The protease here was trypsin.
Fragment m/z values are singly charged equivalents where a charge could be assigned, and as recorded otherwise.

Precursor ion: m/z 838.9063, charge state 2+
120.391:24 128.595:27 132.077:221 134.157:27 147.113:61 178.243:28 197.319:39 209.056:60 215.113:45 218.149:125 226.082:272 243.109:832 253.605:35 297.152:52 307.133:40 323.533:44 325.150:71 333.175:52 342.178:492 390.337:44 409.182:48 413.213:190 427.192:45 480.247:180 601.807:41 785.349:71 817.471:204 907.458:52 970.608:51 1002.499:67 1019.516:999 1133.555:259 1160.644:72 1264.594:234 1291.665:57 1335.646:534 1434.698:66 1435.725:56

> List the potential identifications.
{"NQVAMNPNNTIFDAK": "very high, 99%"}

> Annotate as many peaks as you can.
mz,ion
1019.516,y(9)
243.109,b(2)
1335.646,y(12)
342.178,b(3)
226.082,b(2)-NH3
1133.555,y(10)
1264.594,y(11)
413.213,b(4)
480.247,y(4)
218.149,y(2)
325.150,b(3)-NH3
1002.499,y(9)-NH3
1434.698,y(13)
147.113,y(1)
333.175,y(3)
427.192,PNNT internal
215.113,a(2)